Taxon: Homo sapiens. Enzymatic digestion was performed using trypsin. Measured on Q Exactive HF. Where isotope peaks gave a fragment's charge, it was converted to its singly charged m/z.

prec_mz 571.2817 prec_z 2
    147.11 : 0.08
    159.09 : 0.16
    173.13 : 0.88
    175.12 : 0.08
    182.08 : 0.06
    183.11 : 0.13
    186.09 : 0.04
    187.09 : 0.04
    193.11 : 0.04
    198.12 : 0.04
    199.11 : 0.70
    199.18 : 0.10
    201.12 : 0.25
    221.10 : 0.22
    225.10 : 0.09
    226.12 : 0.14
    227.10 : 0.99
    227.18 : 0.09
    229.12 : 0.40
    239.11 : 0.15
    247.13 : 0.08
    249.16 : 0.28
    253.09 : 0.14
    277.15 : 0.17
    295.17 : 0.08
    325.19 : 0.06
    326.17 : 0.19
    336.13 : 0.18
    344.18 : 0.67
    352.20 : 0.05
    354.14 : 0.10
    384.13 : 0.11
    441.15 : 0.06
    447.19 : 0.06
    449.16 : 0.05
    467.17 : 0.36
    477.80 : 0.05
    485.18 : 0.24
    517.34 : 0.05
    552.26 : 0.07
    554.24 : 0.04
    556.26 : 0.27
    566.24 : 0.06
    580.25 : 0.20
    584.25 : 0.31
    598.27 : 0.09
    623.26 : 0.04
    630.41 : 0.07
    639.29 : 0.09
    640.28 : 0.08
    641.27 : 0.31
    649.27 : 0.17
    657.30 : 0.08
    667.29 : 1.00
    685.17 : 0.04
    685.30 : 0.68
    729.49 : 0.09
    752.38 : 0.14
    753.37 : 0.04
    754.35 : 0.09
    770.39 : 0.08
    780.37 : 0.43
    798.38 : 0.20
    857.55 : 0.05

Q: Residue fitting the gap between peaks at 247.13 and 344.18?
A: Here the gap is 97.05, a match for proline (P) with its residue mass of 97.05.

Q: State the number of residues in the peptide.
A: 10 residues.

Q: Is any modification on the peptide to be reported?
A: None.

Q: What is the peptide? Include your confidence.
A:
  SLMDHTIPEV 99%

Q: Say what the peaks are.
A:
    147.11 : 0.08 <n/a>
    159.09 : 0.16 <n/a>
    173.13 : 0.88 <a2>
    175.12 : 0.08 <n/a>
    182.08 : 0.06 <n/a>
    183.11 : 0.13 <b2-H2O>
    186.09 : 0.04 <n/a>
    187.09 : 0.04 <n/a>
    193.11 : 0.04 <n/a>
    198.12 : 0.04 <n/a>
    199.11 : 0.70 <int. PE-CO>
    199.18 : 0.10 <n/a>
    201.12 : 0.25 <b2>
    221.10 : 0.22 <int. HT-H2O>
    225.10 : 0.09 <int. DH-CO>
    226.12 : 0.14 <n/a>
    227.10 : 0.99 <int. PE>
    227.18 : 0.09 <n/a>
    229.12 : 0.40 <y2-H2O>
    239.11 : 0.15 <int. HT>
    247.13 : 0.08 <y2>
    249.16 : 0.28 <n/a>
    253.09 : 0.14 <int. DH>
    277.15 : 0.17 <n/a>
    295.17 : 0.08 <n/a>
    325.19 : 0.06 <n/a>
    326.17 : 0.19 <y3-H2O>
    336.13 : 0.18 <int. DHT-H2O>
    344.18 : 0.67 <y3>
    352.20 : 0.05 <int. HTI>
    354.14 : 0.10 <int. DHT>
    384.13 : 0.11 <int. MDH>
    441.15 : 0.06 <n/a>
    447.19 : 0.06 <b4>
    449.16 : 0.05 <n/a>
    467.17 : 0.36 <n/a>
    477.80 : 0.05 <n/a>
    485.18 : 0.24 <int. MDHT>
    517.34 : 0.05 <n/a>
    552.26 : 0.07 <n/a>
    554.24 : 0.04 <n/a>
    556.26 : 0.27 <a5>
    566.24 : 0.06 <b5-H2O>
    580.25 : 0.20 <n/a>
    584.25 : 0.31 <b5>
    598.27 : 0.09 <n/a>
    623.26 : 0.04 <n/a>
    630.41 : 0.07 <n/a>
    639.29 : 0.09 <n/a>
    640.28 : 0.08 <n/a>
    641.27 : 0.31 <n/a>
    649.27 : 0.17 <n/a>
    657.30 : 0.08 <a6>
    667.29 : 1.00 <b6-H2O>
    685.17 : 0.04 <n/a>
    685.30 : 0.68 <b6>
    729.49 : 0.09 <n/a>
    752.38 : 0.14 <n/a>
    753.37 : 0.04 <n/a>
    754.35 : 0.09 <n/a>
    770.39 : 0.08 <a7>
    780.37 : 0.43 <b7-H2O>
    798.38 : 0.20 <b7>
    857.55 : 0.05 <n/a>